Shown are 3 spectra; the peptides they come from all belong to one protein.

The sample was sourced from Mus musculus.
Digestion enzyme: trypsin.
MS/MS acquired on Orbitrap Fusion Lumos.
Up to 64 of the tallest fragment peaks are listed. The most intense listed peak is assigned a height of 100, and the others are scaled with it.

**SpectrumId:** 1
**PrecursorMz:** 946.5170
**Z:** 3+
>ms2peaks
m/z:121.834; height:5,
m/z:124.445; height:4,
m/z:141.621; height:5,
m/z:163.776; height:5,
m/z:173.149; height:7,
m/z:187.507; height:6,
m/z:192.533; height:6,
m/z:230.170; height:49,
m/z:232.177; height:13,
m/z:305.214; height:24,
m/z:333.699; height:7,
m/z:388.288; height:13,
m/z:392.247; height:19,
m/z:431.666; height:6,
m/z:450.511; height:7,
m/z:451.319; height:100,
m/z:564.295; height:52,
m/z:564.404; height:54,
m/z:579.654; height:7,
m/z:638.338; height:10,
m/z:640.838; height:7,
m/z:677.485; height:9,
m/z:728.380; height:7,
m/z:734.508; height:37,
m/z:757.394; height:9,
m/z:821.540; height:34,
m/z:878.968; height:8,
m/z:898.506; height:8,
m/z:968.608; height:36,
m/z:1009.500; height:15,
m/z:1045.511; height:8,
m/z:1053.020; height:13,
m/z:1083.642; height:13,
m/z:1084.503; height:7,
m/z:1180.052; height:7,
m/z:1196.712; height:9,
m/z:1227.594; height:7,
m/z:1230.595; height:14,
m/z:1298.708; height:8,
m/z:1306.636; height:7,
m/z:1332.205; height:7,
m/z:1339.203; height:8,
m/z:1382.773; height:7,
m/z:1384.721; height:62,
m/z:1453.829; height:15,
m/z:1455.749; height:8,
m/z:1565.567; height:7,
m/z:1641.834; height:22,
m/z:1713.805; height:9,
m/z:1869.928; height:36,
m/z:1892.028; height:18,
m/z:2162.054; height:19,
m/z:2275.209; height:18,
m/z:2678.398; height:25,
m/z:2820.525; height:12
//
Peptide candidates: {"[+304.2071]-SGDGK[+304.2071]SEDAGELDFSGLLK[+304.2071]": "confident"}
Peak assignments:
* 305.21 = whole tag
* 392.25 = b1
* 451.32 = y1
* 564.30 = b3
* 564.40 = y2
* 677.49 = y3
* 728.38 = b9 2+
* 734.51 = y4
* 821.54 = y5
* 968.61 = y6
* 1083.64 = y7
* 1196.71 = y8
* 1382.77 = y10
* 1384.72 = b8
* 1453.83 = y11
* 1455.75 = b9
* 1641.83 = b11
* 1869.93 = b13

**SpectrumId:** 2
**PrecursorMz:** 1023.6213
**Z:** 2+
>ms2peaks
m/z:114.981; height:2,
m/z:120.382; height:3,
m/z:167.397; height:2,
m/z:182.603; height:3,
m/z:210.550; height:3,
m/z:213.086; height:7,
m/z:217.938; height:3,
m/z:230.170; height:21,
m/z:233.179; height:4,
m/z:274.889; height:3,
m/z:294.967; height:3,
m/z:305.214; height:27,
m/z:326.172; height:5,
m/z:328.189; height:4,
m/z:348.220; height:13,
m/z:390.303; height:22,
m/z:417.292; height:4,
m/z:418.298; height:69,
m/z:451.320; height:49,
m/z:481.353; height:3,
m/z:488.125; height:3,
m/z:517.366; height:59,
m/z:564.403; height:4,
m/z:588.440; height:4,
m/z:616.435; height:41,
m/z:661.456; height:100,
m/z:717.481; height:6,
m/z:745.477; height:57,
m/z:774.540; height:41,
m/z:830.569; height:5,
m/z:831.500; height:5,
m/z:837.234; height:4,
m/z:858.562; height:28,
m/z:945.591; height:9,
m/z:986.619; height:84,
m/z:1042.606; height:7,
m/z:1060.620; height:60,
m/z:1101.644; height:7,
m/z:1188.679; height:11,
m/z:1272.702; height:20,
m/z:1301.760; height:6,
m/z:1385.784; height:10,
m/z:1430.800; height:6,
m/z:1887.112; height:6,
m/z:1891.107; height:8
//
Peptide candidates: {"[+304.2071]-LVVEISDPDLPLK[+304.2071]": "confident"}
Peak assignments:
* 213.09 = int. DP
* 305.21 = whole tag
* 326.17 = int. PDL
* 328.19 = int. VVE
* 390.30 = a1
* 418.30 = b1
* 451.32 = y1
* 517.37 = b2
* 564.40 = y2
* 588.44 = a3
* 616.44 = b3
* 661.46 = y3
* 717.48 = a4
* 745.48 = b4
* 774.54 = y4
* 830.57 = a5
* 858.56 = b5
* 945.59 = b6
* 986.62 = y6
* 1042.61 = b7-H2O
* 1060.62 = b7
* 1101.64 = y7
* 1188.68 = y8
* 1272.70 = b9
* 1301.76 = y9
* 1385.78 = b10
* 1430.80 = y10

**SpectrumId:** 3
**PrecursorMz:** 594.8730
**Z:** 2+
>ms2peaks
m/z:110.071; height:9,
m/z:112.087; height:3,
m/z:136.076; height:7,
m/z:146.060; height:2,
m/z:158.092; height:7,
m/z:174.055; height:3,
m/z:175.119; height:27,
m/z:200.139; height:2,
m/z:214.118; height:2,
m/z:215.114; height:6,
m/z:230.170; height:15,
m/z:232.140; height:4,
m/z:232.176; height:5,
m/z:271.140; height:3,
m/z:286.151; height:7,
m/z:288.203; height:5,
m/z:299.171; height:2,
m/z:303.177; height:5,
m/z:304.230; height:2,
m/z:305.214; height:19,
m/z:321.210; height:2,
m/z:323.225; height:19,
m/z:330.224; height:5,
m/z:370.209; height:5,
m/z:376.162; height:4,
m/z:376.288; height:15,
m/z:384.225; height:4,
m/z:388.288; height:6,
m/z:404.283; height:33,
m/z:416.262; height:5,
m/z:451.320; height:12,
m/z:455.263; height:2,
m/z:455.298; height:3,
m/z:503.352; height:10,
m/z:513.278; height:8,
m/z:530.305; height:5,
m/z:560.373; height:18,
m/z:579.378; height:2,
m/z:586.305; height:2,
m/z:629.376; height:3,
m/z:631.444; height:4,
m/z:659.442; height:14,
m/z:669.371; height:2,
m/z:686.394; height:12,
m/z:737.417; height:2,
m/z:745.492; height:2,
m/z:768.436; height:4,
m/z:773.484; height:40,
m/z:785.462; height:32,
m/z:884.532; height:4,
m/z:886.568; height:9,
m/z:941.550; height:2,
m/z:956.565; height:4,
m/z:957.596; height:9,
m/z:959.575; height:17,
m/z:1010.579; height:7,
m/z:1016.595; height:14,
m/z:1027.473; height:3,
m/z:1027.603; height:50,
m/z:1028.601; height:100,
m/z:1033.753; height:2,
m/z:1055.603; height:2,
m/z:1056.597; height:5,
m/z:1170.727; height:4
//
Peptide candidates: {"[+304.2071]-VVGVNIAGR": "confident"}
Peak assignments:
* 112.09 = imm(R-NH3)
* 158.09 = y1-NH3
* 175.12 = y1
* 214.12 = int. VN
* 215.11 = y2-NH3
* 232.14 = y2
* 271.14 = int. GVN
* 286.15 = y3-NH3
* 299.17 = int. NIA
* 303.18 = y3
* 305.21 = whole tag
* 370.21 = int. VGVN
* 376.29 = a1
* 384.23 = int. GVNI
* 404.28 = b1
* 416.26 = y4
* 503.35 = b2
* 513.28 = y5-NH3
* 530.31 = y5
* 560.37 = b3
* 629.38 = y6
* 631.44 = a4
* 659.44 = b4
* 669.37 = y7-NH3
* 686.39 = y7
* 745.49 = a5
* 768.44 = y8-NH3
* 773.48 = b5
* 785.46 = y8
* 886.57 = b6
* 957.60 = b7

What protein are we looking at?
Myosin-binding protein C, fast-type (Mybpc2, Q5XKE0).

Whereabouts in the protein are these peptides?
SGDGKSEDAGELDFSGLLK (167-185), LVVEISDPDLPLK (271-283), VVGVNIAGR (806-814).

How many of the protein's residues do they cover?
Coverage 4% (41/1136 residues).